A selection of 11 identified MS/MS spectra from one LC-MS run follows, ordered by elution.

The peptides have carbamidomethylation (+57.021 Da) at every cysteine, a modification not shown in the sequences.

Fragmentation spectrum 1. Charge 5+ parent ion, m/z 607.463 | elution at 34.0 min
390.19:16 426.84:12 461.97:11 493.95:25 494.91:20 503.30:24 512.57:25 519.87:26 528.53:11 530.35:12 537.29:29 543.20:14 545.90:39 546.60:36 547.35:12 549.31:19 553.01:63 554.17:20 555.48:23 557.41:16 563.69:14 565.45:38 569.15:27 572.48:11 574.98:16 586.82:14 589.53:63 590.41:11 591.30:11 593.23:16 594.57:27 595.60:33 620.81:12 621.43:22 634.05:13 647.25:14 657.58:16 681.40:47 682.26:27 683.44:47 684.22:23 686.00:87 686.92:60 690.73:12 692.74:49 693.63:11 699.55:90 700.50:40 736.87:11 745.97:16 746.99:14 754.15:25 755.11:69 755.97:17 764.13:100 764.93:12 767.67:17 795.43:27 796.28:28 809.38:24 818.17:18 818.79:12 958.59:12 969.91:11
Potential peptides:
  CDNCRRPGAEPGHEGSTGHYNQYSQR (fairly confident, 90%)
Chemical formula: C121H181N45O44S2; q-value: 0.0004; Measured neutral mass: 3032.279 Da
Explained peaks: 390.19 [y3 or b3], 546.60 [b14+++], 565.45 [b15+++], 681.40 [y5], 682.26 [y5 M+1], 686.00 [b12++], 692.74 [y19+++ or b19+++], 699.55 [y12++], 764.13 [y13++], 795.43 [y6], 818.79 [b14++], 958.59 [y7 or y25+++], 969.91 [b18++]

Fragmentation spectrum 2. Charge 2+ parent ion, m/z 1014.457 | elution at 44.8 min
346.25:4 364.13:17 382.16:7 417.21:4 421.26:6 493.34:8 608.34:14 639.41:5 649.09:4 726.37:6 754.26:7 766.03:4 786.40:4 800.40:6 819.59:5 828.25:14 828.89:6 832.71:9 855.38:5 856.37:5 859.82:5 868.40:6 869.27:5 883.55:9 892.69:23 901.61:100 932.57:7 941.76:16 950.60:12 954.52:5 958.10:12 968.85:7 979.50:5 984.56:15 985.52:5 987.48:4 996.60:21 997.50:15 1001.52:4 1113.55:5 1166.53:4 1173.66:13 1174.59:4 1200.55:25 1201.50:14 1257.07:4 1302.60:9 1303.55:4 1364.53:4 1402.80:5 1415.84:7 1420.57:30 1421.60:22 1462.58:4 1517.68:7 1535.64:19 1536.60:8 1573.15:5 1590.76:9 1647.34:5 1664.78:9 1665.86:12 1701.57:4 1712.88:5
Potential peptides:
  IIHEDGYSEEECKQYK (confident, 99%)
Chemical formula: C87H130N22O32S; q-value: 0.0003; Species: Canis lupus; Measured neutral mass: 2026.899 Da
Explained peaks: 346.25 [b3-H2O], 364.13 [b3], 421.26 [y3-NH3], 493.34 [b4], 608.34 [b5], 726.37 [y5], 800.40 [a7], 828.25 [b7], 832.71 [y13++], 855.38 [y6], 892.69 [y14-H2O++], 901.61 [y14++], 958.10 [y15++], 984.56 [y7], 985.52 [y7 M+1], 1113.55 [y8], 1173.66 [b10], 1174.59 [b10 M+1], 1200.55 [y9], 1201.50 [y9 M+1], 1302.60 [b11], 1303.55 [b11 M+1], 1420.57 [y11], 1421.60 [y11 M+1], 1462.58 [b12], 1517.68 [y12-H2O], 1535.64 [y12], 1536.60 [y12 M+1], 1590.76 [b13], 1664.78 [y13]

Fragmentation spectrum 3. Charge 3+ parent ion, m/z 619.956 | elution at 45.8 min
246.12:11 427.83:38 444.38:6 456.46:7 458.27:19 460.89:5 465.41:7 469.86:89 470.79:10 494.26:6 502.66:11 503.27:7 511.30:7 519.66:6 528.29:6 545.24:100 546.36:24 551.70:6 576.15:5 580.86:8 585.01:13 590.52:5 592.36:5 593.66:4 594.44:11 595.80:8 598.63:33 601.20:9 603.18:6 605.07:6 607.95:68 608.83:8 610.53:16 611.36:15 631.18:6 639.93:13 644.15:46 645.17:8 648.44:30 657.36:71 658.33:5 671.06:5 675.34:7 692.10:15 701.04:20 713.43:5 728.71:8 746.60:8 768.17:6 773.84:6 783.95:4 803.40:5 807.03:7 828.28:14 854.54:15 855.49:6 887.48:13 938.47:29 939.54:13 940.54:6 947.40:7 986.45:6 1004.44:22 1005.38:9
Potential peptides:
  RDACQGDSGGPLVSPDAR (confident, 99%)
Chemical formula: C73H120N26O29S; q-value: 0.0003; Measured neutral mass: 1856.846 Da
Explained peaks: 246.12 [y2], 427.83 [y8++], 456.46 [y9++], 458.27 [y4], 502.66 [b10++], 503.27 [b4], 545.24 [y5], 546.36 [y5 M+1], 607.95 [b12++], 631.18 [b5], 644.15 [y6], 645.17 [y6 M+1], 648.44 [b13-H2O++], 657.36 [b13++], 701.04 [b14++], 803.40 [b7], 807.03 [b16++], 854.54 [y8], 855.49 [y8 M+1], 947.40 [b9], 1004.44 [b10], 1005.38 [b10 M+1]

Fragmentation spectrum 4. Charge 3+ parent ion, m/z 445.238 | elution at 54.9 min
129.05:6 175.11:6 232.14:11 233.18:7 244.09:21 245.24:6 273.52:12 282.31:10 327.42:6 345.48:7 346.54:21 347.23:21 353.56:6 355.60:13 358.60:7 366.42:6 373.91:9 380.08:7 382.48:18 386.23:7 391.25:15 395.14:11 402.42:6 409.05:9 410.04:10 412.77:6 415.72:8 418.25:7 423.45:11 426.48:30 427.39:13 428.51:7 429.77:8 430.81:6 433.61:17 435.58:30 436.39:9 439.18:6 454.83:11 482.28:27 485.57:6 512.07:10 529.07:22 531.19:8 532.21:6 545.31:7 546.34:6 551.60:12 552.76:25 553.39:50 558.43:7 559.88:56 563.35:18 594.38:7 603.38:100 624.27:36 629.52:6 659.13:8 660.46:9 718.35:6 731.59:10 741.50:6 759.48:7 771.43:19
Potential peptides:
  KSPLHFAASYGR (confident, 99%)
Chemical formula: C61H92N18O16; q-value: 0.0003; Species: Canis lupus; Measured neutral mass: 1332.692 Da
Explained peaks: 175.11 [y1], 232.14 [y2], 282.31 [b5++], 355.60 [b6++], 382.48 [b7-H2O++], 386.23 [y7++], 391.25 [b7++], 395.14 [y3], 426.48 [b4 or b8++], 454.83 [y8++], 482.28 [y4], 545.31 [b5-H2O], 553.39 [y5], 559.88 [y10++], 563.35 [b5], 603.38 [y11++], 624.27 [y6], 771.43 [y7]

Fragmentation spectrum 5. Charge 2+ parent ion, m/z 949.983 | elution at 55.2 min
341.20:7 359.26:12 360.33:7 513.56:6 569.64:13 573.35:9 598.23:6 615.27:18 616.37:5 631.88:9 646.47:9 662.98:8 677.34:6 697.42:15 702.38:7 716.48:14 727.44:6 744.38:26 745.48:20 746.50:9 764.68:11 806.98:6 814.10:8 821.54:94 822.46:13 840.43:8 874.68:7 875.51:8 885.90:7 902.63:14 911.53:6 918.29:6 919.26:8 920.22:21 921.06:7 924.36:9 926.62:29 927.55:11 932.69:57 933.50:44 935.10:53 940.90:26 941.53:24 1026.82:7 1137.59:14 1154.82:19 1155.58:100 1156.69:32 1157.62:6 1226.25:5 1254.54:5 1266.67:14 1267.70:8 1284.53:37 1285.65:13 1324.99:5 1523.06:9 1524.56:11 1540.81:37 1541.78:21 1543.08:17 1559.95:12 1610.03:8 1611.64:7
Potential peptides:
  KENSREPLAEVASESPR (confident, 99%)
Chemical formula: C78H131N25O30; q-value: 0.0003; Measured neutral mass: 1897.951 Da
Explained peaks: 341.20 [y3-H2O], 359.26 [y3], 598.23 [b5-NH3], 615.27 [b5], 616.37 [b5 M+1], 646.47 [y6], 662.98 [b12++], 716.48 [a6], 744.38 [b6], 764.68 [y14++], 821.54 [y15++], 874.68 [y8], 885.90 [y16++], 940.90 [parent-H2O++], 1137.59 [b10-NH3 or y11-H2O], 1154.82 [b10], 1155.58 [y11], 1156.69 [y11 M+1], 1266.67 [y12-H2O], 1267.70 [y12-H2O M+1], 1284.53 [y12], 1285.65 [y12 M+1], 1540.81 [b14], 1541.78 [b14 M+1]

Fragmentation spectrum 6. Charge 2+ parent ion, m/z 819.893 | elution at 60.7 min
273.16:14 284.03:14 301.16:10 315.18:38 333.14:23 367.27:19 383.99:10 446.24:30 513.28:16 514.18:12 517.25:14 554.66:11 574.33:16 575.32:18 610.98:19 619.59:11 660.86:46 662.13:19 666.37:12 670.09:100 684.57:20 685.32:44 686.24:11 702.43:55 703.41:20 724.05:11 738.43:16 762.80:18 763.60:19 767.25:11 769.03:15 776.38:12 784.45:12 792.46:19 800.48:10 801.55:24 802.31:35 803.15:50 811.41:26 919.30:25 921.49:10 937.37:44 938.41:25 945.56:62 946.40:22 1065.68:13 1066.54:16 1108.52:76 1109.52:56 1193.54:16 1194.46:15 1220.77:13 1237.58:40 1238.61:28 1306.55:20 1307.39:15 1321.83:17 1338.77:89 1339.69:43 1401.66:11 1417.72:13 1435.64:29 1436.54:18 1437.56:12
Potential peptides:
  NWTEYKDQGAIEGK (confident, 99%)
Chemical formula: C72H107N19O25; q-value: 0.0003; Measured neutral mass: 1637.771 Da
Explained peaks: 273.16 [a2], 284.03 [b2-NH3], 301.16 [b2], 315.18 [y3-H2O], 333.14 [y3], 446.24 [y4], 513.28 [b4-H2O], 517.25 [y5], 574.33 [y6], 670.09 [y12++], 685.32 [y7-NH3], 686.24 [y7-NH3 M+1], 702.43 [y7], 703.41 [y7 M+1], 762.80 [y13++], 919.30 [b7-H2O], 937.37 [b7], 938.41 [b7 M+1], 945.56 [y9], 946.40 [y9 M+1], 1108.52 [y10], 1109.52 [y10 M+1], 1193.54 [b10], 1194.46 [b10 M+1], 1237.58 [y11], 1238.61 [y11 M+1], 1306.55 [b11], 1307.39 [b11 M+1], 1338.77 [y12], 1339.69 [y12 M+1], 1435.64 [b12], 1436.54 [b12 M+1]

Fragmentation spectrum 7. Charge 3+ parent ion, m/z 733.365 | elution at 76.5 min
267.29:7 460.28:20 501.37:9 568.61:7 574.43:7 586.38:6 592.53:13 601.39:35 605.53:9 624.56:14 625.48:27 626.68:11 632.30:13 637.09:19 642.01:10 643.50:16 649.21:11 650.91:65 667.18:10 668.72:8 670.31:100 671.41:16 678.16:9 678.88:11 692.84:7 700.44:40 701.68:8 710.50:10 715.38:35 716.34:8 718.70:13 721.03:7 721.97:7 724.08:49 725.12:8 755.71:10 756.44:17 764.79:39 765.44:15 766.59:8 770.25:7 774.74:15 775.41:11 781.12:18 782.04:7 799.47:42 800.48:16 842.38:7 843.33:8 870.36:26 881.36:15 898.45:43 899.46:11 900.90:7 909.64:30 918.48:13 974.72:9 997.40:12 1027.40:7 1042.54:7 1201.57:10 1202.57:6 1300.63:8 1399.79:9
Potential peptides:
  TEEQRAEVEEVVEPLPSEK (fairly confident, 90%)
Chemical formula: C93H152N24O37; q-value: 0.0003; Measured neutral mass: 2197.073 Da
Explained peaks: 460.28 [y4], 592.53 [b10-H2O++], 601.39 [b10++], 642.01 [b11-H2O++], 650.91 [b11++], 670.31 [y6], 671.41 [y6 M+1], 678.16 [y12++], 700.44 [b12++], 715.38 [b6], 716.34 [b6 M+1], 764.79 [b13++], 799.47 [y7], 800.48 [y7 M+1], 870.36 [b15++], 898.45 [y8], 899.46 [y8 M+1], 909.64 [b16-H2O++], 918.48 [b16++], 1201.57 [b10], 1202.57 [b10 M+1], 1300.63 [b11], 1399.79 [b12]

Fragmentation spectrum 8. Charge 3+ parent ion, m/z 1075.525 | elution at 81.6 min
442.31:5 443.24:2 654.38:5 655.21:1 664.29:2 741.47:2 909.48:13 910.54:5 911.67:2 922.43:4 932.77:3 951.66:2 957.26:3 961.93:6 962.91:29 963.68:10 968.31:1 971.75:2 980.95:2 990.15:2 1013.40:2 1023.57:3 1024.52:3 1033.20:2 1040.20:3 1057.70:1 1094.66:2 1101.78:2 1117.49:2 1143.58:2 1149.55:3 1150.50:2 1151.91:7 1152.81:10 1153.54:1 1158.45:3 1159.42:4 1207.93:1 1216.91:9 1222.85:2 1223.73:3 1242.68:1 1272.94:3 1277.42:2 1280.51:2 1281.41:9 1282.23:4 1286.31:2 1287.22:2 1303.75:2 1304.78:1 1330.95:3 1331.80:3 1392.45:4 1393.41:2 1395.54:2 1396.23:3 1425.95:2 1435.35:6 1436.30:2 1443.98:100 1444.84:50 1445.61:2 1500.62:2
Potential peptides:
  AGPIPEVEEPQRPGQEGTSGNANPASPDLGPR (fairly confident, 90%)
Chemical formula: C135H214N42O50; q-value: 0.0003; Measured neutral mass: 3223.553 Da
Explained peaks: 442.31 [y4], 443.24 [y4 M+1], 654.38 [y6], 655.21 [y6 M+1], 664.29 [b7], 909.48 [y9], 910.54 [y9 M+1], 922.43 [b9], 962.91 [y28+++], 1023.57 [y10], 1101.78 [b22++], 1149.55 [b23-H2O++], 1216.91 [y24++], 1281.41 [y25++], 1286.31 [b26++], 1303.75 [b12], 1304.78 [b12 M+1], 1443.98 [y28++]

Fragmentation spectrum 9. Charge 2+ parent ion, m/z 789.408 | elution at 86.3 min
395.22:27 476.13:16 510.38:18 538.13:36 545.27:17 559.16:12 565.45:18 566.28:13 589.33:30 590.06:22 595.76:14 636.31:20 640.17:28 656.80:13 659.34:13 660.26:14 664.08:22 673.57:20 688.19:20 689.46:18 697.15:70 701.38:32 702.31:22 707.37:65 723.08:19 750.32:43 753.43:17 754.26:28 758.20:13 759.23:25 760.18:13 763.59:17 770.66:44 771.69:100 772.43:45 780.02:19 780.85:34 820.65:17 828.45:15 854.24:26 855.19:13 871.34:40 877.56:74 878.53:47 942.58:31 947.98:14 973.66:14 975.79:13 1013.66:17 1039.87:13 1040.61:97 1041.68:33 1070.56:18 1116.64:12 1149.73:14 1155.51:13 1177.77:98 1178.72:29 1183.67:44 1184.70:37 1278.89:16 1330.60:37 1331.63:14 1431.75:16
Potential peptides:
  ANNTHYGLAAGIFTK (confident, 99%)
Chemical formula: C71H108N20O21; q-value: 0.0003; Species: Canis lupus; Measured neutral mass: 1576.801 Da
Explained peaks: 395.22 [y3], 510.38 [a5], 538.13 [b5], 565.45 [y5], 589.33 [y11++], 636.31 [y6], 640.17 [y12++], 689.46 [y7-H2O], 697.15 [y13++], 701.38 [b6], 707.37 [y7], 754.26 [y14++], 758.20 [b7], 780.85 [parent-H2O++], 820.65 [y8], 871.34 [b8], 877.56 [y9], 878.53 [y9 M+1], 942.58 [b9], 1013.66 [b10], 1040.61 [y10], 1041.68 [y10 M+1], 1070.56 [b11], 1177.77 [y11], 1178.72 [y11 M+1], 1183.67 [b12], 1184.70 [b12 M+1], 1278.89 [y12], 1330.60 [b13], 1331.63 [b13 M+1], 1431.75 [b14]

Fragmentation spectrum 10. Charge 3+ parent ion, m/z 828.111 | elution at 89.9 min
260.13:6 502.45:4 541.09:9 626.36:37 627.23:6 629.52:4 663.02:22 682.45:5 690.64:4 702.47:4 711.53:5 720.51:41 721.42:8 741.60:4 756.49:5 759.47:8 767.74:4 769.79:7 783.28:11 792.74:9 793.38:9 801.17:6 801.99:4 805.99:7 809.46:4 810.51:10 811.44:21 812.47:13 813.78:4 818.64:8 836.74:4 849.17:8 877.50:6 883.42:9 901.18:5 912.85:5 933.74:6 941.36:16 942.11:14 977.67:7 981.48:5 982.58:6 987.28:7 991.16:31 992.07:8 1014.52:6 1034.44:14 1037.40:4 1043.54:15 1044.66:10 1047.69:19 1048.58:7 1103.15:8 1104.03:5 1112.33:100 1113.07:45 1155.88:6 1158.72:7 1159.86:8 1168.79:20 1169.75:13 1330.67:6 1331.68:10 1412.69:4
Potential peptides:
  IVSRPEELREDDVGTGAGVLEIK (confident, 99%)
Chemical formula: C106H180N30O38; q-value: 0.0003; Species: Canis lupus; Measured neutral mass: 2481.311 Da
Explained peaks: 260.13 [y2], 502.45 [y4], 541.09 [b9++], 663.02 [b11++], 682.45 [b6], 720.51 [b12++], 793.38 [b7-H2O], 811.44 [b7], 812.47 [b7 M+1], 836.74 [y16++], 849.17 [b15++], 877.50 [b16++], 901.18 [y17++], 941.36 [b18++], 991.16 [b19++], 1043.54 [y11], 1044.66 [y11 M+1], 1047.69 [b20++], 1103.15 [b21-H2O++], 1112.33 [b21++], 1158.72 [y12], 1159.86 [b22-H2O++], 1168.79 [b22++]

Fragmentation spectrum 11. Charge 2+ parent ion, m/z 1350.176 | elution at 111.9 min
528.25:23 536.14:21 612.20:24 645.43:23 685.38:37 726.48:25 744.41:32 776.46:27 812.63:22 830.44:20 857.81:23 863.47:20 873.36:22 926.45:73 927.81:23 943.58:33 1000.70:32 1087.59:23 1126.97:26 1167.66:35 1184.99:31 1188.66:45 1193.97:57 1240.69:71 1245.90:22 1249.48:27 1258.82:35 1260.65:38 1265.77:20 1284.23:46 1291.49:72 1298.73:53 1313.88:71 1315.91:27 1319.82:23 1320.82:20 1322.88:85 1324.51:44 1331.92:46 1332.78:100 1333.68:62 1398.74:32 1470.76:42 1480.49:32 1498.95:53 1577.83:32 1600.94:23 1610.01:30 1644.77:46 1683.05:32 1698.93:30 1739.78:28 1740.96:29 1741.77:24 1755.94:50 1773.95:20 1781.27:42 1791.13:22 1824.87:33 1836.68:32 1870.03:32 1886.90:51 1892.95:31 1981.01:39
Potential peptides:
  IAQLEEELEEEQGNTELVNDRLK (confident, 99%)
Chemical formula: C113H187N31O45; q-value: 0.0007; Species: Canis lupus; Measured neutral mass: 2698.337 Da
Explained peaks: 645.43 [y5], 726.48 [y6-H2O], 744.41 [y6], 857.81 [y7], 926.45 [b8], 1087.59 [y9], 1167.66 [b10-NH3], 1258.82 [y11], 1644.77 [y14], 1773.95 [y15], 1824.87 [b16-H2O], 1886.90 [y16]

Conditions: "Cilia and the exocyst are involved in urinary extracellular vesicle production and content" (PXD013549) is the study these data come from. The biological material was derived from Canis lupus familiaris. Proteins were digested with trypsin. Instrument = LTQ Orbitrap Elite. Fragment tolerance: 0.5 m/z.